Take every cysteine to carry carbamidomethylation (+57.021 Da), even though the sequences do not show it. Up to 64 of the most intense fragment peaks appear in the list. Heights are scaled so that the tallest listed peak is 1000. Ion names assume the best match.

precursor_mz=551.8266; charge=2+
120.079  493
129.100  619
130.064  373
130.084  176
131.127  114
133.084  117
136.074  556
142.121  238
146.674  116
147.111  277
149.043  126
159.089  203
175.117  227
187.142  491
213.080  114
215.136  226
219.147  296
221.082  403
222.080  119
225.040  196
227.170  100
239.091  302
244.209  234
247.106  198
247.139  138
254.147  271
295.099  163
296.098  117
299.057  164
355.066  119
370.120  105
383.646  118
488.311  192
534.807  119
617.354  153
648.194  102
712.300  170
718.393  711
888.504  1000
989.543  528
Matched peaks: 175.117 (y1), 488.311 (y4), 617.354 (y5), 888.504 (y8), 989.543 (y9), 215.136 (b2), 254.147 (b3-H2O), 187.142 (a2)
ID: ITGLTEVTLR
How sure: near certain, 99%
Chemical formula: C48H87N13O16
Matched intensity: 29%
Backbone bonds with an ion: 5 of 9

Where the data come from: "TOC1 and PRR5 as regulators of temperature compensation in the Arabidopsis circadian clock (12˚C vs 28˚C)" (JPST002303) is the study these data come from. Organism(s): Arabidopsis thaliana. The digestion used trypsin. Spectra were acquired by HCD fragmentation; the instrument was Orbitrap Exploris 480.